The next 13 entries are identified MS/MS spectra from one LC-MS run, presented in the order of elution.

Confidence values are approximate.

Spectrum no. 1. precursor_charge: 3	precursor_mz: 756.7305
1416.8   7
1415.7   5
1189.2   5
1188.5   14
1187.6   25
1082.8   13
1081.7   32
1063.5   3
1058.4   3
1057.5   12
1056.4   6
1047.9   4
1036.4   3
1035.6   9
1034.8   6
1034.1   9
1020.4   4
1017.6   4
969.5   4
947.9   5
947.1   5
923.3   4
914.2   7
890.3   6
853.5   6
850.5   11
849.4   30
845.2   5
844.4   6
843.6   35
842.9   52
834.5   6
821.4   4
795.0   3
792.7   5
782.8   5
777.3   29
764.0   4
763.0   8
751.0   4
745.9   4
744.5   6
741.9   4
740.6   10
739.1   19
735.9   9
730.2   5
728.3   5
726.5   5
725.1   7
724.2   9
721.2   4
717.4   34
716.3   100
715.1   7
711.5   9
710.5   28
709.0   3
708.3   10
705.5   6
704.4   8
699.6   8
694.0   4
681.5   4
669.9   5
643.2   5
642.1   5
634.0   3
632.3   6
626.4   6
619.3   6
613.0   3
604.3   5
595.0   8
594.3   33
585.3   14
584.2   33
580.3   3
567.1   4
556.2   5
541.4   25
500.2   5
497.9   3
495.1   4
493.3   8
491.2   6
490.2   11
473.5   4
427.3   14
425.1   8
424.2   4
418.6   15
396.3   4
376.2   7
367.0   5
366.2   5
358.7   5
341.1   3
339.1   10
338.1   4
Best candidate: [TMT6plex]-GHC[Carbamidomethyl]PPAPAK[Acetyl]PMHPENK[TMT6plex]
Posterior probability: 0.99
Not ruled out: none in contention
Protein's organism: Homo sapiens
Residues the ladder does not order: G1-H2, P7-A8, P10-M11
Peak labels: 376.2 (y1), 490.2 (y2), 619.3 (y3), 716.3 (y4), 853.5 (y5), 427.3 (y5++), 1081.7 (y7), 541.4 (y7++), 626.4 (y8++), 710.5 (y10++), 745.9 (y11++), 842.9 (y13++), 424.2 (b2), 584.2 (b3), 849.4 (b6), 425.1 (b6++), 1017.6 (b8), 1187.6 (b9), 594.3 (b9++), 1415.7 (b11), 708.3 (b11++), 777.3 (b12++), 1063.5 (y7-H2O), 396.3 (a2), 585.3 (b3 isotope), 717.4 (y4 isotope), 850.5 (b6 isotope), 1082.8 (y7 isotope), 1188.5 (b9 isotope)

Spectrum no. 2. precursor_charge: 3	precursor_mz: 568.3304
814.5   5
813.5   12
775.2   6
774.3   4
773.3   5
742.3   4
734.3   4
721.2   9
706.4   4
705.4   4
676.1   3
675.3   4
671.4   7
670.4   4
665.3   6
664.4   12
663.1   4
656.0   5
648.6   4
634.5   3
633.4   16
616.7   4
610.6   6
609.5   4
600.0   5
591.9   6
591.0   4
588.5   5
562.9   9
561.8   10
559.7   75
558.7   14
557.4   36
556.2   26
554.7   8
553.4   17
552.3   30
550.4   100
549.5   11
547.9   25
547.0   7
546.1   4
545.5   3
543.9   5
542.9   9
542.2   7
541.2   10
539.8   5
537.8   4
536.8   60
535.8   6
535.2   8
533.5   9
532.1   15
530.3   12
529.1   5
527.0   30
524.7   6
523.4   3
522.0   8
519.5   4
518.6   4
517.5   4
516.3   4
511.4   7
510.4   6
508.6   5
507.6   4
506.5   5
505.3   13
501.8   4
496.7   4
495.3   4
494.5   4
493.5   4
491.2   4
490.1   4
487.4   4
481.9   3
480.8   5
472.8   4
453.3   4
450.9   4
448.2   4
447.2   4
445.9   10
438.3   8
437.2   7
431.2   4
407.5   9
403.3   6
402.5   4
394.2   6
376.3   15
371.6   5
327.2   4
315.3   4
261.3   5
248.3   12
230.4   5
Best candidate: [TMT6plex]-SSQPLASK[Acetyl]QEK[TMT6plex]
Posterior probability: 0.99
Not ruled out: none in contention
Protein's organism: Homo sapiens
Residues the ladder does not order: S1-A6, S7-K8
Peak labels: 376.3 (y1), 505.3 (y2), 633.4 (y3), 445.9 (y5++), 813.5 (b6), 407.5 (b6++), 664.4 (b10++), 527.0 (b8-H2O++), 506.5 (y2 isotope), 634.5 (y3 isotope), 814.5 (b6 isotope)

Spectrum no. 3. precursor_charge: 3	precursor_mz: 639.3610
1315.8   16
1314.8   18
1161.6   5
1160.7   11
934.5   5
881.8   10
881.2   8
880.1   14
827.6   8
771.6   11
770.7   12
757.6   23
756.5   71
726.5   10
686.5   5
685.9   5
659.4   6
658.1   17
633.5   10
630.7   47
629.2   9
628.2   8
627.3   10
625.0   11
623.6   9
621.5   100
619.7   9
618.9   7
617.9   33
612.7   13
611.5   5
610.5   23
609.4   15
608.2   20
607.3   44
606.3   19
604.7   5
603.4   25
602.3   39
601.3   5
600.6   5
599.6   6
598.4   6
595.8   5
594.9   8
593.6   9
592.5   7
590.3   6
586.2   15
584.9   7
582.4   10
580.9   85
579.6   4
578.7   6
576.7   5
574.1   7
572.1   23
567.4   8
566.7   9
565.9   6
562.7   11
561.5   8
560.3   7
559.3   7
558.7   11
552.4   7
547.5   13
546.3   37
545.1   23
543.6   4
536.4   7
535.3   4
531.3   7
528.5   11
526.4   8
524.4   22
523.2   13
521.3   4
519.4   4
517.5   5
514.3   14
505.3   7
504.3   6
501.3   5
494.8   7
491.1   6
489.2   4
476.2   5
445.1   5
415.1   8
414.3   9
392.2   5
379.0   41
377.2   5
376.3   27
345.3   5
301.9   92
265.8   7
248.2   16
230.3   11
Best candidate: [TMT6plex]-RTDPEC[Carbamidomethyl]TAPIK[Acetyl]K[TMT6plex]
Posterior probability: 0.99
Not ruled out: none in contention
Protein's organism: Homo sapiens
Residues the ladder does not order: R1-D3, P4-C6
Peak labels: 376.3 (y1), 546.3 (y2), 659.4 (y3), 756.5 (y4), 379.0 (y4++), 827.6 (y5), 414.3 (y5++), 1314.8 (y9), 658.1 (y9++), 602.3 (b3), 301.9 (b3++), 494.8 (b6++), 580.9 (b8++), 629.2 (b9++), 685.9 (b10++), 545.1 (y7++ or b7++), 633.5 (p-H2O+++), 377.2 (y1 isotope), 757.6 (y4 isotope), 1315.8 (y9 isotope)

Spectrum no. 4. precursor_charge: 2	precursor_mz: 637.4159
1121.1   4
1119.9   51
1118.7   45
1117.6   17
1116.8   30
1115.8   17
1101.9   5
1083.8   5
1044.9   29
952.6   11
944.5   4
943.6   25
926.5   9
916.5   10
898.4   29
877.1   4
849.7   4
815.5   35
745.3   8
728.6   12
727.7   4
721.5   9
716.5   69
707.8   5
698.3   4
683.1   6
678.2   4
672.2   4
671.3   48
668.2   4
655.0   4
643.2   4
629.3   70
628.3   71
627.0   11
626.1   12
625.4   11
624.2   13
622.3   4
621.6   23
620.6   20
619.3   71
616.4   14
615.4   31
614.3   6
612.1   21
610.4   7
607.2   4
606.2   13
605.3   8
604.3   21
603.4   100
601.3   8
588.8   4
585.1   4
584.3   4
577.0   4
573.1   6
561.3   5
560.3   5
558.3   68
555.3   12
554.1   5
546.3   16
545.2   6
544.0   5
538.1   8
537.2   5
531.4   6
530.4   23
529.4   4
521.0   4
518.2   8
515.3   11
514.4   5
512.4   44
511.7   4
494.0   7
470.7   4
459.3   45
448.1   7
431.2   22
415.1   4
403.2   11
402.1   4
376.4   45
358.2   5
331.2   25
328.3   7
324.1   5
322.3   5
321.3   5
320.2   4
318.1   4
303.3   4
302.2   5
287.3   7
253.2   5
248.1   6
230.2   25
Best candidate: [TMT6plex]-TQVLGK[Acetyl]K[TMT6plex]
Posterior probability: 0.99
Not ruled out: none in contention
Protein's organism: Homo sapiens
Residues the ladder does not order: none
Peak labels: 376.4 (y1), 546.3 (y2), 603.4 (y3), 716.5 (y4), 815.5 (y5), 943.6 (y6), 331.2 (b1), 459.3 (b2), 558.3 (b3), 671.3 (b4), 728.6 (b5), 898.4 (b6), 358.2 (y1-H2O), 926.5 (y6-NH3), 431.2 (a2), 530.4 (a3), 628.3 (p-H2O++), 604.3 (y3 isotope), 672.2 (b4 isotope), 944.5 (y6 isotope)

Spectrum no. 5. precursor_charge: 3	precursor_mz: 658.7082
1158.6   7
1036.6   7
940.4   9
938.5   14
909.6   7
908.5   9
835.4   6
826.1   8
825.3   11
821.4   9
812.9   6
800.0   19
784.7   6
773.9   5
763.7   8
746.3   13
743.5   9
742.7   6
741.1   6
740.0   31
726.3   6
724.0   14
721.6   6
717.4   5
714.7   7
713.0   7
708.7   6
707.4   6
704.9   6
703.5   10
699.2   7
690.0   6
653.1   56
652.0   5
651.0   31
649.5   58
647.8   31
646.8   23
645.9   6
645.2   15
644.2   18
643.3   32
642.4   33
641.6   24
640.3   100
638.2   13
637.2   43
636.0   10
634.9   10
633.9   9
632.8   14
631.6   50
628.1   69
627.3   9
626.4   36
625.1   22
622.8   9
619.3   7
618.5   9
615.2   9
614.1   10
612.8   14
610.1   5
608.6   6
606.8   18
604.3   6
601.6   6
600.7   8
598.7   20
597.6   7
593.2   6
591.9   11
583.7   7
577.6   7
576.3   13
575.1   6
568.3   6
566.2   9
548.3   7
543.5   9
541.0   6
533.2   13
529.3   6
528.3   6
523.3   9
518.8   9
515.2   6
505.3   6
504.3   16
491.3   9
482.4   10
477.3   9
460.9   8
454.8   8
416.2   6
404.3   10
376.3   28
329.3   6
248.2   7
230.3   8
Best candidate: [TMT6plex]-VPQK[Acetyl]TIQEM[Oxidation]QQK[TMT6plex]
Posterior probability: 0.90
Not ruled out: none in contention
Protein's organism: Homo sapiens
Residues the ladder does not order: P2-I6, M9-Q10
Peak labels: 376.3 (y1), 504.3 (y2), 908.5 (y5), 1036.6 (y6), 518.8 (y6++), 329.3 (b1), 938.5 (b6), 598.7 (b8++), 800.0 (b11++), 653.1 (p-H2O+++), 505.3 (y2 isotope)

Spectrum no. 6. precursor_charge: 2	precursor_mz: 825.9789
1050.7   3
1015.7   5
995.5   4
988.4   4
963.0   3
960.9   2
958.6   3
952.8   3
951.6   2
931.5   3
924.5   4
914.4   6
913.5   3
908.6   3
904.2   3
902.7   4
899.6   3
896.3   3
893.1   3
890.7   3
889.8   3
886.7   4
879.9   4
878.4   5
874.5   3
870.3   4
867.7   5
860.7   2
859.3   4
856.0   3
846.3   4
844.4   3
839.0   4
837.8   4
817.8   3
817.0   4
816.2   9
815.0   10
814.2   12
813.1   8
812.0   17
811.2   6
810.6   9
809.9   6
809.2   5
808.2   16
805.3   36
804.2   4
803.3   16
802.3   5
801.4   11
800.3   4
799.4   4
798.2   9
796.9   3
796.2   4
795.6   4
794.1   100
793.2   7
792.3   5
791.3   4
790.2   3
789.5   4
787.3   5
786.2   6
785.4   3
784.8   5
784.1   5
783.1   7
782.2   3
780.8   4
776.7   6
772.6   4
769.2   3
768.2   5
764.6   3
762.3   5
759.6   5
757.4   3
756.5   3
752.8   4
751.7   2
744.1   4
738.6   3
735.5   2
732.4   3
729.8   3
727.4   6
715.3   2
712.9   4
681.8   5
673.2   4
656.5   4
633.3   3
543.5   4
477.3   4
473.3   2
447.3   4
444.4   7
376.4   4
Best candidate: [TMT6plex]-VDVIAGSSK[Acetyl]M[Oxidation]K[TMT6plex]
Posterior probability: 0.90
Not ruled out: none in contention
Protein's organism: Homo sapiens
Residues the ladder does not order: V1-D2, A5-S8, K9-M10
Peak labels: 376.4 (y1), 444.4 (b2), 543.5 (b3), 656.5 (b4), 958.6 (b8)

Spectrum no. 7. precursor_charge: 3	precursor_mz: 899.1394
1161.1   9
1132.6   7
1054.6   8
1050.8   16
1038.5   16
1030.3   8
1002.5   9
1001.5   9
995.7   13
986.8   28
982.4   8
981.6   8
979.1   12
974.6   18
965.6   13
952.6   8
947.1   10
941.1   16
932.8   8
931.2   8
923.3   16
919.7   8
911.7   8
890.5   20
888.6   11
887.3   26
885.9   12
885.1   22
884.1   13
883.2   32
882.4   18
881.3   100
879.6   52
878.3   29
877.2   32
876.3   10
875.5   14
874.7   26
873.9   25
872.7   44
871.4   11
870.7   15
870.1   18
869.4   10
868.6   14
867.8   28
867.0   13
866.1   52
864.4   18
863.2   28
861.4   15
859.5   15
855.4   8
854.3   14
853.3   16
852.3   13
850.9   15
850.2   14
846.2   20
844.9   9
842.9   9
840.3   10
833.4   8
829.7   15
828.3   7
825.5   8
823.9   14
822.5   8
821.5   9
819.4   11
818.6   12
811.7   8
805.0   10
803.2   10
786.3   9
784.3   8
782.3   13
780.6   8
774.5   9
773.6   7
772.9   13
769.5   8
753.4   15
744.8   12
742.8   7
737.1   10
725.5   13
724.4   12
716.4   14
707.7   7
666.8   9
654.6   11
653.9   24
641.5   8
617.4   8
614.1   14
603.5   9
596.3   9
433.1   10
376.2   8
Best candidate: [TMT6plex]-DGHHHYEGAVVILDAGAQYGK[TMT6plex]
Posterior probability: 0.90
Not ruled out: none in contention
Protein's organism: Homo sapiens
Residues the ladder does not order: D1-A9, D14-A17
Peak labels: 376.2 (y1), 433.1 (y2), 596.3 (y3), 724.4 (y4), 1038.5 (y8), 617.4 (b9++), 666.8 (b10++), 716.4 (b11++), 772.9 (b12++), 829.7 (b13++), 986.8 (b17++), 1050.8 (b18++)

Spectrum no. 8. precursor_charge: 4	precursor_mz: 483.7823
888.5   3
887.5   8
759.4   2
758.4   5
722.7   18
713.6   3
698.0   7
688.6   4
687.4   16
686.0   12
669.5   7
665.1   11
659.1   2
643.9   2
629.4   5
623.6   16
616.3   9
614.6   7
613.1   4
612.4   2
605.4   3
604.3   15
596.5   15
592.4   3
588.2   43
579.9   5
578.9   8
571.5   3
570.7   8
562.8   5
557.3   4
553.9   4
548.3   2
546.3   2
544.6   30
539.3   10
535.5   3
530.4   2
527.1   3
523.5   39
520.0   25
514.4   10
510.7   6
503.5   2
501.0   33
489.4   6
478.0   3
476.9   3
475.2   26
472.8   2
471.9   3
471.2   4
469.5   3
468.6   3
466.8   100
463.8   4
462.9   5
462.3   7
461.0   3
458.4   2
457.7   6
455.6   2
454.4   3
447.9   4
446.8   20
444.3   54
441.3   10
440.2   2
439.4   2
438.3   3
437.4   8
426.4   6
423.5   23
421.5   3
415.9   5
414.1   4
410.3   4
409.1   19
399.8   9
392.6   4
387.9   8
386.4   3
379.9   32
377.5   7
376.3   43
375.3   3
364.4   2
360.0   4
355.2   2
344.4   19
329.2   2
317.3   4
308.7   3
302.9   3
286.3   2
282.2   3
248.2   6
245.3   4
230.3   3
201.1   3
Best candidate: [TMT6plex]-SVEAAAELSAK[Acetyl]DLK[TMT6plex]
Posterior probability: 0.99
Not ruled out: none in contention
Protein's organism: Homo sapiens
Residues the ladder does not order: S1-A4, A10-K11
Peak labels: 376.3 (y1), 489.4 (y2), 604.3 (y3), 423.5 (y5++), 466.8 (y6++), 523.5 (y7++), 588.2 (y8++), 623.6 (y9++), 616.3 (b4), 687.4 (b5), 344.4 (b5++), 758.4 (b6), 379.9 (b6++), 887.5 (b7), 444.3 (b7++), 501.0 (b8++), 544.6 (b9++), 665.1 (b11++), 722.7 (b12++), 514.4 (y7-H2O++), 578.9 (y8-H2O++), 377.5 (y1 isotope), 605.4 (y3 isotope), 759.4 (b6 isotope), 888.5 (b7 isotope)

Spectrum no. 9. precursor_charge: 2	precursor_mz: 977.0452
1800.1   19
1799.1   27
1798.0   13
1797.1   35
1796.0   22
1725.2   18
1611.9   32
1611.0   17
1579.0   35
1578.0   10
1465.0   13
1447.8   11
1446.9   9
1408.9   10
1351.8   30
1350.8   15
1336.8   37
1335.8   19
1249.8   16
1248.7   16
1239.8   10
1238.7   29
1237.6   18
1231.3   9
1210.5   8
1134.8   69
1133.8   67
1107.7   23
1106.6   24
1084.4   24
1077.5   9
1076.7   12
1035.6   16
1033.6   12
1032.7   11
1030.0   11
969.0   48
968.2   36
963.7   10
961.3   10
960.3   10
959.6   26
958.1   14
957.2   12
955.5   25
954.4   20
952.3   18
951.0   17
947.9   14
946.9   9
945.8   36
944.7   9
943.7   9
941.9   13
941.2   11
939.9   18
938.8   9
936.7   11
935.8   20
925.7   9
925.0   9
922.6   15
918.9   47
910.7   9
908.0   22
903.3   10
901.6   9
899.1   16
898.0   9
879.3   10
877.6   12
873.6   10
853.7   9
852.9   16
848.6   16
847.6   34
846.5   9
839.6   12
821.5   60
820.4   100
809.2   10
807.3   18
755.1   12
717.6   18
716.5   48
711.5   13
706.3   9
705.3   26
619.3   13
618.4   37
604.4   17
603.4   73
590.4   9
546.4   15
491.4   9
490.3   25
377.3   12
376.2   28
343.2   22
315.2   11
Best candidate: [TMT6plex]-LFQSDTNAMLGK[Acetyl]K[TMT6plex]
Posterior probability: 0.99
Not ruled out: none in contention
Protein's organism: Homo sapiens
Residues the ladder does not order: none
Peak labels: 376.2 (y1), 546.4 (y2), 603.4 (y3), 716.5 (y4), 847.6 (y5), 1032.7 (y7), 1133.8 (y8), 1248.7 (y9), 1335.8 (y10), 1611.0 (y12), 343.2 (b1), 490.3 (b2), 618.4 (b3), 705.3 (b4), 820.4 (b5), 1035.6 (b7), 1106.6 (b8), 1237.6 (b9), 1350.8 (b10), 901.6 (y6-NH3), 315.2 (a1), 590.4 (a3), 968.2 (p-H2O++), 969.0 (p-NH3++), 491.4 (b2 isotope), 604.4 (y3 isotope), 619.3 (b3 isotope), 706.3 (b4 isotope), 717.6 (y4 isotope), 821.5 (b5 isotope), 848.6 (y5 isotope), 1249.8 (y9 isotope)

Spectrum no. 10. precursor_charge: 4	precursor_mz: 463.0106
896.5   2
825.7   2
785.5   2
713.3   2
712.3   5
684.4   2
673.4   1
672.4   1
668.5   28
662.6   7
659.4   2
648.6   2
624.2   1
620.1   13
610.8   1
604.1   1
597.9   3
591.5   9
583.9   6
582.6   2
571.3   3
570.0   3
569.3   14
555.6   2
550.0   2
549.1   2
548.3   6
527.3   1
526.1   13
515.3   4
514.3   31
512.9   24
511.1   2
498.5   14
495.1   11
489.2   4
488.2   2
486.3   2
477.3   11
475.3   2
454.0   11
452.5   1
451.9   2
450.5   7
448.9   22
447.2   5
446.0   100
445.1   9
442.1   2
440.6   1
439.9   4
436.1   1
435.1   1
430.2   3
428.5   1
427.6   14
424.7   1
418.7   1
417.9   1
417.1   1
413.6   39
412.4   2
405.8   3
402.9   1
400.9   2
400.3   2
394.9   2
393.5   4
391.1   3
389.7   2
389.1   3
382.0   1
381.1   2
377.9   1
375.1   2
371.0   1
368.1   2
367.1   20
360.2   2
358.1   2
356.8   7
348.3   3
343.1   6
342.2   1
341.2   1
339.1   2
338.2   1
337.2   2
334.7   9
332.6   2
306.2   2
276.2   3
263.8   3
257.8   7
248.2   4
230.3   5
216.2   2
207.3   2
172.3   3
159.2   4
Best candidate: [TMT6plex]-HFPGWVALWLHTR
Posterior probability: 0.99
Not ruled out: none in contention
Protein's organism: Homo sapiens
Residues the ladder does not order: L10-H11, T12-R13
Peak labels: 276.2 (y2), 526.1 (y4), 712.3 (y5), 448.9 (y7++), 498.5 (y8++), 591.5 (y9++), 620.1 (y10++), 446.0 (y11+++), 495.1 (y12+++), 367.1 (b1), 514.3 (b2), 334.7 (b4++), 427.6 (b5++), 477.3 (b6++), 512.9 (b7++), 569.3 (b8++), 339.1 (a1), 486.3 (a2), 413.6 (y6++ or y10+++), 668.5 (y11++ or b4), 159.2 (immonium W), 368.1 (b1 isotope), 515.3 (b2 isotope), 713.3 (y5 isotope)

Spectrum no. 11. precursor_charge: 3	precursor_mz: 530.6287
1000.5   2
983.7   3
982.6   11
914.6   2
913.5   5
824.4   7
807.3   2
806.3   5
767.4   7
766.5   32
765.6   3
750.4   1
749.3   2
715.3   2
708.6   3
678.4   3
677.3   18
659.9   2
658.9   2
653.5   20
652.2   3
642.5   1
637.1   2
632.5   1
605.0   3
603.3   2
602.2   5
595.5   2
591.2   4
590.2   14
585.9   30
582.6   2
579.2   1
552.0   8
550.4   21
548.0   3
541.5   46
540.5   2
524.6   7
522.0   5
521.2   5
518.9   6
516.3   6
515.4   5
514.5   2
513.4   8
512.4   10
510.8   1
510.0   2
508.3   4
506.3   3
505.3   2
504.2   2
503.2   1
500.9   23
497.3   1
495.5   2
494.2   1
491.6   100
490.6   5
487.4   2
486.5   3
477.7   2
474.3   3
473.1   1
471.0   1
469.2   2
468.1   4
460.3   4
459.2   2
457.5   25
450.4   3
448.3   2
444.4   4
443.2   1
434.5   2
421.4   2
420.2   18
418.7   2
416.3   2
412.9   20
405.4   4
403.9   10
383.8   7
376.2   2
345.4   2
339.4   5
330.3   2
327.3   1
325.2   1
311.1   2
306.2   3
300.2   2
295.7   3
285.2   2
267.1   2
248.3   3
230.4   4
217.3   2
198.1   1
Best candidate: [TMT6plex]-YLFIFSVANMR
Posterior probability: 0.99
Not ruled out: none in contention
Protein's organism: Homo sapiens
Residues the ladder does not order: Y1-L2, M10-R11
Peak labels: 306.2 (y2), 420.2 (y3), 590.2 (y5), 295.7 (y5++), 677.3 (y6), 339.4 (y6++), 824.4 (y7), 412.9 (y7++), 506.3 (b2), 653.5 (b3), 766.5 (b4), 913.5 (b5), 457.5 (b5++), 1000.5 (b6), 500.9 (b6++), 550.4 (b7++), 585.9 (b8++), 403.9 (y7-H2O++), 982.6 (b6-H2O), 541.5 (b7-H2O++), 491.6 (y4 or b6-H2O++), 421.4 (y3 isotope), 591.2 (y5 isotope), 678.4 (y6 isotope), 767.4 (b4 isotope), 914.6 (b5 isotope), 983.7 (b6-H2O isotope)

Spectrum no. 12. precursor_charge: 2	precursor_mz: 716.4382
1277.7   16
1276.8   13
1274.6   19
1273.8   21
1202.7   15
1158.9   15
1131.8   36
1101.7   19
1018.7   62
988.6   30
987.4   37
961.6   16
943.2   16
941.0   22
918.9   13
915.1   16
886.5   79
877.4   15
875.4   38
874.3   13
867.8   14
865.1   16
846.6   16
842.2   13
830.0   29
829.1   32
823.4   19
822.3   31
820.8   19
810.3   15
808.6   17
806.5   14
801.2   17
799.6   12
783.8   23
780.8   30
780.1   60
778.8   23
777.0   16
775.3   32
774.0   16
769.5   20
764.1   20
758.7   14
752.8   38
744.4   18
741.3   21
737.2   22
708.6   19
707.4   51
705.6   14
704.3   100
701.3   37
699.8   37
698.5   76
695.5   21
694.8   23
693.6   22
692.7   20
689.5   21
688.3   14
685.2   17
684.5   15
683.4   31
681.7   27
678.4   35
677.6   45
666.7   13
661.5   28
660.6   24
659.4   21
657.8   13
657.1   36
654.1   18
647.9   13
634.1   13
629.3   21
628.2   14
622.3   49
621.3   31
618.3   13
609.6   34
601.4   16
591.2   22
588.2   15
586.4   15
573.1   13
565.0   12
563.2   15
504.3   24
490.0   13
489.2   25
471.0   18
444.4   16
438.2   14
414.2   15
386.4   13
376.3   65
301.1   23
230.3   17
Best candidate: [TMT6plex]-ALGWFALLGVR
Posterior probability: 0.90
Not ruled out: none in contention
Protein's organism: Homo sapiens
Residues the ladder does not order: G9-R11
Peak labels: 444.4 (y4), 628.2 (y6), 775.3 (y7), 961.6 (y8), 1018.7 (y9), 1131.8 (y10), 301.1 (b1), 414.2 (b2), 875.4 (b6), 1101.7 (b8), 386.4 (a2), 629.3 (a4), 707.4 (p-H2O++)

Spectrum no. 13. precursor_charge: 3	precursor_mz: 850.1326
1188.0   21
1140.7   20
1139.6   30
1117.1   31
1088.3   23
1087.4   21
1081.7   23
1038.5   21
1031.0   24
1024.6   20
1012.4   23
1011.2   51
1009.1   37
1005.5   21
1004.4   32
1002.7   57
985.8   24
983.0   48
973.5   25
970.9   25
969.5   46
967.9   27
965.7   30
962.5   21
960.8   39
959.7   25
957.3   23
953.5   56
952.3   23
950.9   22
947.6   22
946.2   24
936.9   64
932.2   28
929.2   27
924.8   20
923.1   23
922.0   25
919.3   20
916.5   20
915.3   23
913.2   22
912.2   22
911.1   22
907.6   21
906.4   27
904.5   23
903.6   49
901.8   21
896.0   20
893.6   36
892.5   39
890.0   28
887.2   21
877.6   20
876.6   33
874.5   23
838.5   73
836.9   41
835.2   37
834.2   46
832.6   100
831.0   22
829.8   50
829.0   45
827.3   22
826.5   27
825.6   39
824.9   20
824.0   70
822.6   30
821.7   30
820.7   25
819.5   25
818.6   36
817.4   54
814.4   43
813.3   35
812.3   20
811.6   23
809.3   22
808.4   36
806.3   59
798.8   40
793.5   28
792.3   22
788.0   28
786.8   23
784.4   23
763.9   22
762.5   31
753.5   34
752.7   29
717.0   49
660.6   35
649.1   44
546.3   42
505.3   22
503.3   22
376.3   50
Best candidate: [TMT6plex]-ALDISYLQYLWEAHTNILR
Posterior probability: 0.90
Not ruled out: none in contention
Protein's organism: Homo sapiens
Residues the ladder does not order: A1-Y6, L7-Y9, E12-A13, H14-R19
Peak labels: 753.5 (y6), 953.5 (y8), 1139.6 (y9), 829.0 (y13++), 892.5 (b6), 649.1 (b9++), 798.8 (b11++), 874.5 (b6-H2O), 1140.7 (y9 isotope)

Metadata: This one is from Homo sapiens. The protein sample was treated with trypsin for digestion. The instrument in this experiment was Orbitrap Fusion; ions were fragmented by CID. The fragment scans are low resolution (about ±0.5 m/z).